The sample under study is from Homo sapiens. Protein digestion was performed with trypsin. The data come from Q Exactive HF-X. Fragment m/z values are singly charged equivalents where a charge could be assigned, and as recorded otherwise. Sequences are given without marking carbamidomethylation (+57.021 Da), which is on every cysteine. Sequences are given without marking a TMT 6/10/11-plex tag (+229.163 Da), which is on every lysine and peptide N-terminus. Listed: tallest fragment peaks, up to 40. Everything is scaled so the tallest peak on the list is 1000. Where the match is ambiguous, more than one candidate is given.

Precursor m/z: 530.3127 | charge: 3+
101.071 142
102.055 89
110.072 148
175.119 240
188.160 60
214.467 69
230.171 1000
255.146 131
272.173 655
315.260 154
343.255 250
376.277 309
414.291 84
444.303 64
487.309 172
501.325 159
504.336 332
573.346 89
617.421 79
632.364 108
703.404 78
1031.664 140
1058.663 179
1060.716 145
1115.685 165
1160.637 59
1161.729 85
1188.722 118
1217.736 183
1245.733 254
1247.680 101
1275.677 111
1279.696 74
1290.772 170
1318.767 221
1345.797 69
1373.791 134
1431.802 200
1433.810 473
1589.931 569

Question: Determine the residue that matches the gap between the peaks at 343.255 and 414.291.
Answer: Spacing 71.036 -> alanine (A), residue mass 71.037.

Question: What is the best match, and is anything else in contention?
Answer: LASMAQKEPR
Chance of being right: 99%
Other candidates: none

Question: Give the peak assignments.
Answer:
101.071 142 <immonium Q>
102.055 89 <immonium E>
110.072 148 <?>
175.119 240 <y1>
188.160 60 <?>
214.467 69 <?>
230.171 1000 <intact tag>
255.146 131 <y2-NH3>
272.173 655 <y2>
315.260 154 <a1>
343.255 250 <b1>
376.277 309 <?>
414.291 84 <b2>
444.303 64 <?>
487.309 172 <?>
501.325 159 <b3>
504.336 332 <?>
573.346 89 <?>
617.421 79 <?>
632.364 108 <b4>
703.404 78 <b5>
1031.664 140 <?>
1058.663 179 <?>
1060.716 145 <?>
1115.685 165 <?>
1160.637 59 <?>
1161.729 85 <?>
1188.722 118 <b7>
1217.736 183 <?>
1245.733 254 <?>
1247.680 101 <?>
1275.677 111 <?>
1279.696 74 <?>
1290.772 170 <?>
1318.767 221 <?>
1345.797 69 <?>
1373.791 134 <?>
1431.802 200 <?>
1433.810 473 <?>
1589.931 569 <?>

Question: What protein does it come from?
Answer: Threonine--tRNA ligase, mitochondrial (TARS2, Q9BW92), residues 50 to 59.

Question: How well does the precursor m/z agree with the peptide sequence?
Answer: Calculation gives m/z 530.3130, hence an error of -0.6 ppm.

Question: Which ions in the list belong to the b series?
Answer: b1, b2, b3, b4, b5 and b7.